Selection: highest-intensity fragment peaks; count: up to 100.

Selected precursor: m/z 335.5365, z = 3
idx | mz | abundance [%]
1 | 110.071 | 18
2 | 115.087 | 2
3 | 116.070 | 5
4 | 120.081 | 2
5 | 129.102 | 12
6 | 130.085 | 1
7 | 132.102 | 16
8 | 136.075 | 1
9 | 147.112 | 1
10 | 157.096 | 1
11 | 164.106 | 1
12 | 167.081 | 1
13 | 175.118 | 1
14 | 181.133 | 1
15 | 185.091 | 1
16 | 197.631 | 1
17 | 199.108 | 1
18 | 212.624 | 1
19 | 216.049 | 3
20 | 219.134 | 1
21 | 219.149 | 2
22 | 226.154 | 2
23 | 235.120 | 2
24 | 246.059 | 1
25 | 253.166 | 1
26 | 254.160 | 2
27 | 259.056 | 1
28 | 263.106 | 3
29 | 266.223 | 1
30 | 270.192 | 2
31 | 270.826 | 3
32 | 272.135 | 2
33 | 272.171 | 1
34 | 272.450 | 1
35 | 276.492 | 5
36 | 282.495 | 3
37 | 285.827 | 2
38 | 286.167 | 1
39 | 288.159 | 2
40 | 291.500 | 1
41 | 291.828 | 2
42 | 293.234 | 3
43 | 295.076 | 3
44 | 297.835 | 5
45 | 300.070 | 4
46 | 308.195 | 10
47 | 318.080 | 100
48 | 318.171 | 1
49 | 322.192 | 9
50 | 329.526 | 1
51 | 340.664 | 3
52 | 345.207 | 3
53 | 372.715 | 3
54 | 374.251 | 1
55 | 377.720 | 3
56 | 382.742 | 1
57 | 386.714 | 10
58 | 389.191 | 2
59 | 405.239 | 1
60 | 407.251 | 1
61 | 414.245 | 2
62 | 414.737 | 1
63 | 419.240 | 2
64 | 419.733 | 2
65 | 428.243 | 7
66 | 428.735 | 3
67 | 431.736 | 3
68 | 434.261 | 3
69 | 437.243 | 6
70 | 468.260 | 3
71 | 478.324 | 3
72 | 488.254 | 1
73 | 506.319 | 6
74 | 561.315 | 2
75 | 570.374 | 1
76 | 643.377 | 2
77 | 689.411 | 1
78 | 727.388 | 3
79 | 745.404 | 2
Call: KPKPHTPSL - 35% or RIQYKPSL - 20% or anything else - 45%
Measured neutral mass: 1003.588 Da
Assignments, assuming the first:
132.102: y1
219.134: y2
226.154: b2
689.411: b6
345.207: b6²⁺
437.243: b8²⁺
286.167: b5-NH3²⁺
428.243: b8-H2O²⁺
428.735: b8-NH3²⁺
329.526: p-H2O³⁺
110.071: immonium H

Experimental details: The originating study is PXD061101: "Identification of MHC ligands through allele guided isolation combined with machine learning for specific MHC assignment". Organism: Homo sapiens. No protease was used to prepare these peptides. Data were collected with HCD fragmentation on Q Exactive.